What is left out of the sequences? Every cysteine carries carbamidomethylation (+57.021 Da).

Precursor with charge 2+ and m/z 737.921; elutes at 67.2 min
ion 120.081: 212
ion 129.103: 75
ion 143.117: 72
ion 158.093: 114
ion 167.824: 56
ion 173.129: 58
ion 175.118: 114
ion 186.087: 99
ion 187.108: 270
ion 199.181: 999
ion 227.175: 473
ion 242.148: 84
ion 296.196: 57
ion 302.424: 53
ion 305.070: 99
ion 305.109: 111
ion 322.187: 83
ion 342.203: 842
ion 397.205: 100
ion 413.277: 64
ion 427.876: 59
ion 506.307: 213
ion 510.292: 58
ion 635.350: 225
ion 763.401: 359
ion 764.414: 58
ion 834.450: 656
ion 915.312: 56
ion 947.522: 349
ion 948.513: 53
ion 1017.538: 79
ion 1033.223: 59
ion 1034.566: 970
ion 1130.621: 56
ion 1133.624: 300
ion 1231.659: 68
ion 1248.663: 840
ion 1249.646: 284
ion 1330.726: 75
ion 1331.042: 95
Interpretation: LIDVSLAQEAIFR - 0.99
PTMs: none; Molecular formula: C67H111N17O20; Bond coverage: 10 of 12; Measured neutral mass: 1473.827 Da; Order not fixed by the main ion series: A10-I11
Annotated peaks:
* 175.118 = y1
* 322.187 = y2
* 506.307 = y4
* 635.350 = y5
* 763.401 = y6
* 834.450 = y7
* 947.522 = y8
* 1034.566 = y9
* 1133.624 = y10
* 1248.663 = y11
* 227.175 = b2
* 342.203 = b3
* 158.093 = y1-NH3
* 1017.538 = y9-NH3
* 510.292 = b5-H2O
* 199.181 = a2
* 187.108 = internal VS
* 120.081 = imm F

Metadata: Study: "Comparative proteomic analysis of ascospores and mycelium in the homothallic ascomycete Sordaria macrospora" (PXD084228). Material from Sordaria macrospora was analysed. Recorded for this sample: genotype: wild type; medium: SWG medium. Digestion enzyme: trypsin. Note that the data were acquired on Q Exactive HF with HCD fragmentation.